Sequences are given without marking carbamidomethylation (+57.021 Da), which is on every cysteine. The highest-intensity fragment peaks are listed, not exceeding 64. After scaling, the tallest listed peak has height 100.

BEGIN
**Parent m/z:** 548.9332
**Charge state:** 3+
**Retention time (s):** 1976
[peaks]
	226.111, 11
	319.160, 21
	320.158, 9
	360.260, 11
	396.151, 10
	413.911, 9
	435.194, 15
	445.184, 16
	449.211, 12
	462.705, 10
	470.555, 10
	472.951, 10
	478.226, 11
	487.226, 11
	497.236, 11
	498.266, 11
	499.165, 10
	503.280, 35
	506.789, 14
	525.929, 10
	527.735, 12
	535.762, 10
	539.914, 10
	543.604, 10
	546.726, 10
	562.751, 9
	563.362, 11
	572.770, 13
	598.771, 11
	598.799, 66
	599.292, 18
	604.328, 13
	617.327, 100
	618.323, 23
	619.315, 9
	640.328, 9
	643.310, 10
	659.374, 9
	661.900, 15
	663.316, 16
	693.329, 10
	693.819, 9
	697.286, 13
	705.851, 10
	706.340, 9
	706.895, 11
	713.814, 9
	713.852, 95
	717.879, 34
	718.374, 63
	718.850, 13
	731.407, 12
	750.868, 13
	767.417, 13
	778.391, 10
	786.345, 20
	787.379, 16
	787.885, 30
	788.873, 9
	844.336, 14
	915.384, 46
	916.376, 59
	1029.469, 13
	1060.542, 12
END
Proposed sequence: AFTEHAEEINALGDK (prob. 0.99)
PTMs: none
Formula: C71H109N19O26
Precursor error: -0.8 ppm
Explained intensity: 41%
Backbone bonds with an ion: 9 of 14
Residues whose order the peaks leave open: H5-E7, A11-L12, G13-K15
Peak labels: y3 (319.16), b3 (320.16), b4 (449.21), y5 (503.28), b10-H2O^2+ (562.75), b11-NH3^2+ (598.77), y11^2+ (598.80), y6 (617.33), y12^2+ (663.32), y13^2+ (713.85), b7 (786.35), y14^2+ (787.38), y14^2+ isotope (787.89), b8 (915.38)

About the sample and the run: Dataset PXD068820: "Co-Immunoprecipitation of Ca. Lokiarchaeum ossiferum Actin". Organism of origin: Candidatus Lokiarchaeum ossiferum. The sample: material: formaldehyde-crosslinked cell lysate; treatment: anti-Lokiactin antibody pull-down; extract: immunoprecipitation, on-bead digest. Digestion enzyme: trypsin. Instrument | timsTOF HT.